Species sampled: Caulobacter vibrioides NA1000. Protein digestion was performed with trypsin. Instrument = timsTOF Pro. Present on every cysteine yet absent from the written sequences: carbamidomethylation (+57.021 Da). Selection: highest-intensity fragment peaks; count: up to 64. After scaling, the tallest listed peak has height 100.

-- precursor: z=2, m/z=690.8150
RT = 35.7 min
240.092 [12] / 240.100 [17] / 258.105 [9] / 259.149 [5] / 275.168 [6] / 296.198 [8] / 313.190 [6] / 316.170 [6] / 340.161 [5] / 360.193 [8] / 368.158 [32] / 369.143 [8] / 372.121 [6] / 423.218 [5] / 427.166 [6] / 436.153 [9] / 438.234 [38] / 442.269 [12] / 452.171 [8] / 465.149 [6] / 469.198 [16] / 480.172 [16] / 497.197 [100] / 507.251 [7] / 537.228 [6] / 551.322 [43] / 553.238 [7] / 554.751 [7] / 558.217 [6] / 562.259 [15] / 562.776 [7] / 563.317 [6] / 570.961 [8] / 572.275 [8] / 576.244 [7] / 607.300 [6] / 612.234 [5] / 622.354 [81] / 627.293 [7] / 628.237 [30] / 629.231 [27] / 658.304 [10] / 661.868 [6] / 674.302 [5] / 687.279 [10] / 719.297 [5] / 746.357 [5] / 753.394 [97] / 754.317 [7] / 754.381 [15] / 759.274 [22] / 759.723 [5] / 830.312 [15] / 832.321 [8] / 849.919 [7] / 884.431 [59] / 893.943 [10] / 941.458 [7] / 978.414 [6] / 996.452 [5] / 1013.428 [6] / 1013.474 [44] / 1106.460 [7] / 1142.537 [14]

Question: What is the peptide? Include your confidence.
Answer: [-17.0265]-QQQEMMALYQK (confidence 99%)

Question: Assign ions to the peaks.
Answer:
m/z 275.17: y2
m/z 438.23: y3
m/z 551.32: y4
m/z 622.35: y5
m/z 753.39: y6
m/z 884.43: y7
m/z 1013.47: y8
m/z 240.10: b2
m/z 368.16: b3
m/z 497.20: b4
m/z 628.24: b5
m/z 759.27: b6
m/z 830.31: b7
m/z 1106.46: b9
m/z 996.45: y8-NH3
m/z 562.26: y9-H2O++
m/z 480.17: b4-NH3
m/z 340.16: a3
m/z 258.11: QE internal
m/z 316.17: MAL internal